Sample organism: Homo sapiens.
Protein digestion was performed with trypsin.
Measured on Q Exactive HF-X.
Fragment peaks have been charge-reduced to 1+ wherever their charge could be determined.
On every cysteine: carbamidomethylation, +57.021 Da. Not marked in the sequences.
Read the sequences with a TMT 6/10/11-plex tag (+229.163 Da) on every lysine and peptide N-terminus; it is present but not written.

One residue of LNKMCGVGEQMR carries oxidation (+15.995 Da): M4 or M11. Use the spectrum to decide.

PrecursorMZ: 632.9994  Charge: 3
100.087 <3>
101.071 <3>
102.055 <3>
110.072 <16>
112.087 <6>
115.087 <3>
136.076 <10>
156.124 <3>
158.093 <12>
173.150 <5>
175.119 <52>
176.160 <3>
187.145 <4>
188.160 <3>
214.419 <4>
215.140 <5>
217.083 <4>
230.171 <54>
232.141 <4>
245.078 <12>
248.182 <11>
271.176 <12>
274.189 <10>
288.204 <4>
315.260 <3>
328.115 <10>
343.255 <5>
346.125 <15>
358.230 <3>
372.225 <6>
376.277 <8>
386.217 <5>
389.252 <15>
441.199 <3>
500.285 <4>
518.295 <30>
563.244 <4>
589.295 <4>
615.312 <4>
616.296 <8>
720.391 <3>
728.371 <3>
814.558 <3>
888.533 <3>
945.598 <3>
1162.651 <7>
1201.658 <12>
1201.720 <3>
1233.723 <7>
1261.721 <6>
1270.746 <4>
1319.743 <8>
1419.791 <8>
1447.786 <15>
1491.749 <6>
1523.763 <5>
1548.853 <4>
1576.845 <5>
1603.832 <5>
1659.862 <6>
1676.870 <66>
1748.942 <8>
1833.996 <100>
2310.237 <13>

The modification resides on M11; written in full, LNKMCGVGEQM[+15.9949]R. The ions b6 at 1162.651, b7 at 1261.721 and b9 at 1447.786 fit M11 and not M4.

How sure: secure, 99%
Explained peaks: 101.07 immonium Q; 102.06 immonium E; 112.09 immonium R-NH3; 158.09 y1-NH3; 175.12 y1; 230.17 intact tag; 315.26 a1; 343.26 b1; 386.22 y3-CH4SO; 728.37 y7-CH4SO; 814.56 b3; 945.60 b4; 1162.65 b6; 1233.72 a7; 1261.72 b7; 1419.79 a9; 1447.79 b9